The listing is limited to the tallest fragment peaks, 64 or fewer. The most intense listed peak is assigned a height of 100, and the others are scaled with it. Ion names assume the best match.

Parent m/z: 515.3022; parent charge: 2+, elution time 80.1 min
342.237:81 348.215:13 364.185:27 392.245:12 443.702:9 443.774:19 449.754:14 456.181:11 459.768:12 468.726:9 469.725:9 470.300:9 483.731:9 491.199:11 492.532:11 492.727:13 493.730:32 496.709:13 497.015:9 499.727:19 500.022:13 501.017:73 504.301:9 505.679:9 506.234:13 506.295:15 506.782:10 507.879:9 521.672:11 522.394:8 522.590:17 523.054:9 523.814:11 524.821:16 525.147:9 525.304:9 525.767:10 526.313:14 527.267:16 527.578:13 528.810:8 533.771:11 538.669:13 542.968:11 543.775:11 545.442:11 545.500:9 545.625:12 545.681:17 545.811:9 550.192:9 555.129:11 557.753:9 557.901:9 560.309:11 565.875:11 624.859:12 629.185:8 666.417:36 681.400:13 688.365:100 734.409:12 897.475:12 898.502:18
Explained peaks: {"342.237": "y3", "364.185": "b3", "470.300": "y4", "506.295": "prec-H2O++", "506.782": "prec-NH3++", "560.309": "b5", "666.417": "y6", "688.365": "b6", "898.502": "b8"}
Suggested sequence: YVTPVQPLL (probable)
Calculated mass: 1028.5906 Da
Explained intensity: 30%
Cleavages seen: 4 of 8
Protein's organism: Homo sapiens
Stretches of unproven order: Y1-T3, P4-V5, P7-L8

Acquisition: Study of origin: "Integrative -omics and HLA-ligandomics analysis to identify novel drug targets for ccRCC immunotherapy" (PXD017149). Sample species: Homo sapiens. Experimental condition: material: tumor tissue; clinical group: clear cell renal cell carcinoma; extract: HLA class I peptides (W6/32 immunoprecipitation). A protease was not used on the sample before the peptides were measured. Which instrument and fragmentation? LTQ Orbitrap and CID.